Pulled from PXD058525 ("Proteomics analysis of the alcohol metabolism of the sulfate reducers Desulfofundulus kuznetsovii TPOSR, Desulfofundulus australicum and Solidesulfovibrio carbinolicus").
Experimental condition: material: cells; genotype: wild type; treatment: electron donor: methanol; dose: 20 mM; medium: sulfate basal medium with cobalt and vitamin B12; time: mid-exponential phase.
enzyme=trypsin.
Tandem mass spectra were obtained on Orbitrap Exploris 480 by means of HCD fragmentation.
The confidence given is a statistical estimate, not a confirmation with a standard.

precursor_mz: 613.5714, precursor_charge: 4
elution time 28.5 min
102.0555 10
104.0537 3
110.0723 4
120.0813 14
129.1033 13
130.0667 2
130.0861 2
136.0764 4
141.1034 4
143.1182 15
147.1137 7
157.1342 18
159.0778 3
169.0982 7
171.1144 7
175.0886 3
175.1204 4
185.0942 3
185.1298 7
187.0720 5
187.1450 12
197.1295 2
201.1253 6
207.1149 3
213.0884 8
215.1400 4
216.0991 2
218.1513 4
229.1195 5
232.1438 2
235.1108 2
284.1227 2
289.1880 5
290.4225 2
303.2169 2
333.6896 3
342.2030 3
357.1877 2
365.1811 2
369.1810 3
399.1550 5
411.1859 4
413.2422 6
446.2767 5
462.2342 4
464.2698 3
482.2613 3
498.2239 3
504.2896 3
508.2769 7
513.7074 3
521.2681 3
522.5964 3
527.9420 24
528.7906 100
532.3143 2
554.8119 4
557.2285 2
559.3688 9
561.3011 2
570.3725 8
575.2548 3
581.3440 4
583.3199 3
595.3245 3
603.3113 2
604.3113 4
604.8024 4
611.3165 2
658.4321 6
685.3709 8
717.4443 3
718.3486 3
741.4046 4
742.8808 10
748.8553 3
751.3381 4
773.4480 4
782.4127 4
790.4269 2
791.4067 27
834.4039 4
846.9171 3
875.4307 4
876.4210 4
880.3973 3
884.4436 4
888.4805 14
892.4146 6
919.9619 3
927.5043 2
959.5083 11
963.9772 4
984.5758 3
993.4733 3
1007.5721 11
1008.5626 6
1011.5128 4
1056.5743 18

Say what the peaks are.
147.1137: y1, 218.1513: y2, 289.1880: y3, 532.3143: y5, 1007.5721: y9, 504.2896: y9^2, 554.8119: y10^2, 685.3709: y12^2, 742.8808: y13^2, 791.4067: y14^2, 527.9420: y14^3, 884.4436: y16^2, 919.9619: y17^2, 185.1298: b2, 413.2422: b4, 129.1033: y1-H2O, 130.0861: y1-NH3, 201.1253: y2-NH3, 782.4127: y14-H2O^2, 846.9171: y15-H2O^2, 875.4307: y16-H2O^2, 1011.5128: y19-NH3^2, 157.1342: a2, 216.0991: internal SAG, 342.2030: internal ILD, 399.1550: internal GEPD, 102.0555: imm(E), 110.0723: imm(H), 120.0813: imm(F)

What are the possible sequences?
AILDLSAGEPDFNTPQHIKDAAK (confidence 0.99)

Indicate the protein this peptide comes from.
Aminotransferase (C3Y92_19775, A0A4P6HQE7, Solidesulfovibrio carbinolicus), residues 31 to 53.

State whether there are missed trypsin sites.
Uncut after K19; total 1.

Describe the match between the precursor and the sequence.
We calculate m/z 613.5683, so the error is +5.0 ppm.